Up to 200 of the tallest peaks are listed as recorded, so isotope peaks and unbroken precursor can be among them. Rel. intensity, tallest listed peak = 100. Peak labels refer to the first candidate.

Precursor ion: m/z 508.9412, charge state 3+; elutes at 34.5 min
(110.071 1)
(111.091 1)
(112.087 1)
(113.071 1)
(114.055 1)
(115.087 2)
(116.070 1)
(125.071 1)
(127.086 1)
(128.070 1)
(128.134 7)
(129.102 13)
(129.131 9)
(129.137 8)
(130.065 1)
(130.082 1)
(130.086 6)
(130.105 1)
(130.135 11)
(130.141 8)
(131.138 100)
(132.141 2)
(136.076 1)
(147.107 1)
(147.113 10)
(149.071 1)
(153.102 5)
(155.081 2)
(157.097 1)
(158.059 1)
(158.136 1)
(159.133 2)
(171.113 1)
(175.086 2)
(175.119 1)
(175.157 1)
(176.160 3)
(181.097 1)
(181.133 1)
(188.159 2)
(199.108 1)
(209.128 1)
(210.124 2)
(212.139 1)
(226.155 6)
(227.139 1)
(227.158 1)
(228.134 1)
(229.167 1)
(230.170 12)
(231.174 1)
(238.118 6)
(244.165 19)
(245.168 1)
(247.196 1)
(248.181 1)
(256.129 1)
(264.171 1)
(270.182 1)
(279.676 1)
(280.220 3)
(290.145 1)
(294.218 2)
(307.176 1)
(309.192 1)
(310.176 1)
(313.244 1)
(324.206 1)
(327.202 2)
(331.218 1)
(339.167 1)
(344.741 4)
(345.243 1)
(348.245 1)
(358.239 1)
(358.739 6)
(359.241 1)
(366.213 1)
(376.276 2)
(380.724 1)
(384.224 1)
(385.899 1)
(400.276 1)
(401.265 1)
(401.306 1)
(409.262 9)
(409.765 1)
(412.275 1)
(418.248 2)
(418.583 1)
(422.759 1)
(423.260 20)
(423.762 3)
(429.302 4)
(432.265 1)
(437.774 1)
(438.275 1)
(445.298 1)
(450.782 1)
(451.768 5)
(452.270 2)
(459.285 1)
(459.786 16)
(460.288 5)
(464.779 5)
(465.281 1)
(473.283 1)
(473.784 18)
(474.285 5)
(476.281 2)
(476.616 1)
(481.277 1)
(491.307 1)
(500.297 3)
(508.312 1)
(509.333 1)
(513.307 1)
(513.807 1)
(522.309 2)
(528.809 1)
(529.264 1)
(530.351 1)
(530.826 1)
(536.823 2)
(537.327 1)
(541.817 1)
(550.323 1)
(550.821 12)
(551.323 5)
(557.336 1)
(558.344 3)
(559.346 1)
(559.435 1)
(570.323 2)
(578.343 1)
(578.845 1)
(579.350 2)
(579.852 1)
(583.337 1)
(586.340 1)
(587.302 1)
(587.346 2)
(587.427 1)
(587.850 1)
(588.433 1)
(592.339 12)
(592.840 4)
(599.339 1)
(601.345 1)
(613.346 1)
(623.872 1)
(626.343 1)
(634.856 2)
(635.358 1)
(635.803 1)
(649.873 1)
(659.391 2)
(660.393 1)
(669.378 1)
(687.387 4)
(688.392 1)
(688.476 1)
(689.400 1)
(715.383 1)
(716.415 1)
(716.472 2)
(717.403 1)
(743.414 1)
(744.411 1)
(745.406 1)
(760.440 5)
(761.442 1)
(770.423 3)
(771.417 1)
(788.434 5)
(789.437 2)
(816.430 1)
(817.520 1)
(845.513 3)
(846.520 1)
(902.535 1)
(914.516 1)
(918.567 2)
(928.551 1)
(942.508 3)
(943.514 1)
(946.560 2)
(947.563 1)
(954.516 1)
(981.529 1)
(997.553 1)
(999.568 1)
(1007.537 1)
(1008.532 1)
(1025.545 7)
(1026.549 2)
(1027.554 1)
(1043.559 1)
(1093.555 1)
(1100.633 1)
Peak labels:
175.119: y1
290.145: y2
181.097: y3^2
587.427: b1
294.218: b1^2
716.472: b2
358.739: b2^2
817.520: b3
409.262: b3^2
500.297: b5-H2O^2
1100.633: b6-CH4SO
559.435: a1
688.476: a2
112.087: immonium R-NH3
230.170: tag ion
128.134: reporter
129.131: reporter
129.137: reporter
130.135: reporter
130.141: reporter
131.138: reporter
132.141: reporter+i
231.174: tag ion+i
359.241: b2^2+i
409.765: b3^2+i
588.433: b1+i
Top candidate: (tmt)-K(tmt)ETAEM(ox)ADR - 0.70; else (tmt)-K(tmt)ETEAM(ox)ADR - 0.10; else anything else - 0.20
The peaks leave doubt about the order of one residue pair.
Precursor neutral mass: 1523.802 Da

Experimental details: The sample is from Homo sapiens. The sample: strain: KKU-100; material: biliary tract cancer cells; extract: IMAC phosphopeptide enrichment. Proteolysis was carried out with trypsin. The mass spectrometer used for acquisition was Q Exactive.